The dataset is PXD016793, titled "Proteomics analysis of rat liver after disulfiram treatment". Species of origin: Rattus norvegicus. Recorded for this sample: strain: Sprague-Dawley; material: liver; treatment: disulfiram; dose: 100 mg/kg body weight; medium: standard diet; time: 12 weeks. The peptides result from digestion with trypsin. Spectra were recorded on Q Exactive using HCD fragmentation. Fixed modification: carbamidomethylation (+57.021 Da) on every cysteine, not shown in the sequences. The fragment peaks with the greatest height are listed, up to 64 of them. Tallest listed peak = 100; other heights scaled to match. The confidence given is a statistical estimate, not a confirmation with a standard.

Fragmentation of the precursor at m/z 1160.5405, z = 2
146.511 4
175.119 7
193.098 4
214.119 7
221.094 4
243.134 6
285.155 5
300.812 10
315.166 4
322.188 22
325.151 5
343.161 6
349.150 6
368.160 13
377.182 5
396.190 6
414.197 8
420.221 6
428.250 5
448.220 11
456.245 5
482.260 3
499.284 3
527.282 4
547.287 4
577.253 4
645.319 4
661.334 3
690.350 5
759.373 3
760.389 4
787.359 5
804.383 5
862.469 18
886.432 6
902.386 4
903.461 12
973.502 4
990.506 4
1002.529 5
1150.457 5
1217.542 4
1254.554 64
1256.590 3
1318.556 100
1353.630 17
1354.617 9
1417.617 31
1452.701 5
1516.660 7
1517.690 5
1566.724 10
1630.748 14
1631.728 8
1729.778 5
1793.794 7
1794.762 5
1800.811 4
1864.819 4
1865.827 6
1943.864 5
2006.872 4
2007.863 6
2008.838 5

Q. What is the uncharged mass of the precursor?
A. First m/z − 1.00728, then × 2: 2319.066 Da.

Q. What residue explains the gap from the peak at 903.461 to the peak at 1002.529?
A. Subtraction gives 99.068, which matches the residue mass of valine (V) (99.068).

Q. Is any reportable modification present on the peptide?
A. Yes. Reportable: oxidation on M14.

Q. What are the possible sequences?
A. LEGGVAYNVVPATM[Oxidation]SACFDFR
Estimated confidence: 0.99

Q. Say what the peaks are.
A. y1+ = 175.119, internal-NV = 214.119, b2+ = 243.134, internal-GGVA = 285.155, y2+ = 322.188, internal-EGGV = 343.161, internal-AYN = 349.150, internal-YNV = 377.182, a5+ = 428.250, internal-VAYN = 448.220, b5+ = 456.245, a6+ = 499.284, b6+ = 527.282, b7+ = 690.350, b8-NH3+ = 787.359, b8+ = 804.383, b9-NH3+ = 886.432, y7+ = 902.386, b9+ = 903.461, b10+ = 1002.529, y9+ = 1150.457, y11-CH4SO+ = 1254.554, y11+ = 1318.556, y12-CH4SO+ = 1353.630, y12+ = 1417.617, y13-CH4SO+ = 1452.701, y14+ = 1630.748, y15+ = 1793.794, y16+ = 1864.819, b18-H2O+ = 1865.827

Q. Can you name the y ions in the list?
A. y1, y2, y7, y9, y11, y12, y14, y15 and y16.

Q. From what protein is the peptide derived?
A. Aminoacylase-1A (Acy1a, Q6AYS7), residues 256 to 276; it is shared, with other genes numbering 3.

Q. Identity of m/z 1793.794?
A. The ion y15+ gives the peak at m/z 1793.794; it corresponds to the last 15 residues (YNVVPATMSACFDFR), charge 1+.

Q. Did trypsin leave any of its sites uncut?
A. No, none.